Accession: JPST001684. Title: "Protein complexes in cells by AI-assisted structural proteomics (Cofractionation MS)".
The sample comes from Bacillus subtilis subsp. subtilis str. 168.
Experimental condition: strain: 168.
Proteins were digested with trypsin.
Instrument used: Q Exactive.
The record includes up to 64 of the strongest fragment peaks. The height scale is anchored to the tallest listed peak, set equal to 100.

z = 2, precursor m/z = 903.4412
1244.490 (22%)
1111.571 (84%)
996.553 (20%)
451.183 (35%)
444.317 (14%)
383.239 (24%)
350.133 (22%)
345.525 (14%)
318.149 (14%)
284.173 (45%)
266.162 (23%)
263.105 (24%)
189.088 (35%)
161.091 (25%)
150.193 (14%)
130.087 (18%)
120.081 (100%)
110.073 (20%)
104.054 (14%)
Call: TSFDMIDGEVVQTVHK 90%
Mods: none
Formula: C78H124N20O27S
Mass error: +0.7 ppm
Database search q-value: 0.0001
Protein match: Surfactin synthase subunit 2 (srfAB, Q04747)
Species: Bacillus subtilis
Order not shown by the fragments: T1-S2, F3-D4, M5-I6, G8-T13, H15-K16
Peak identities:
| m/z | ion |
|---|---|
| 104.054 | imm M |
| 110.073 | imm H |
| 120.081 | imm F |
| 130.087 | y1-NH3 |
| 161.091 | a2 |
| 189.088 | b2 |
| 263.105 | int(FD) |
| 266.162 | y2-H2O |
| 284.173 | y2 |
| 318.149 | b3-H2O |
| 383.239 | y3 |
| 451.183 | b4 |
| 996.553 | y9 |
| 1111.571 | y10 |